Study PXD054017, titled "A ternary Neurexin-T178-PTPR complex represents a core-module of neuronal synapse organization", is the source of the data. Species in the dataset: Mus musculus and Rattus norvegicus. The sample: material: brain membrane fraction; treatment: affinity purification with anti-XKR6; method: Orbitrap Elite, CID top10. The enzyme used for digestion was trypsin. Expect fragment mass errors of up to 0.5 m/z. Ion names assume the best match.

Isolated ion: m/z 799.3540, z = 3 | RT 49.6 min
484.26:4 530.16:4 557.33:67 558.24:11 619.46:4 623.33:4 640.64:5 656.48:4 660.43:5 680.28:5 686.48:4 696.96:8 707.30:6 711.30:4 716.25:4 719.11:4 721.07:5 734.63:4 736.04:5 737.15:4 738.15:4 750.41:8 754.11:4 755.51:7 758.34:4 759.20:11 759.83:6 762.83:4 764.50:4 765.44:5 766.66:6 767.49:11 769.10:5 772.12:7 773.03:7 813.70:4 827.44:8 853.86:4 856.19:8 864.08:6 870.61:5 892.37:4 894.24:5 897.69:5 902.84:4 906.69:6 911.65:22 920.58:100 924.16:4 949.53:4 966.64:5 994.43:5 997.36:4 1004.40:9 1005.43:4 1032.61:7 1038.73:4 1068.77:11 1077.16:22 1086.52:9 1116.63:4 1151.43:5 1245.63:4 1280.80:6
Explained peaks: b5 = 530.16 | y5 = 557.33 | y5 M+1 = 558.24 | y11++ = 623.33 | y6 = 656.48 | y12++ = 696.96 | y8 = 827.44 | b16-H2O++ = 911.65 | b16++ = 920.58 | b9 = 1004.40 | b9 M+1 = 1005.43 | b19-NH3++ = 1068.77 | b19++ = 1077.16 | b10 = 1151.43 | y11 = 1245.63
Call: DSAQKDDMIFEDC(+71.04)GNVPSEPK
How sure: 0.75
Not ruled out: other, probability 0.25
Neutral mass: 2395.040 Da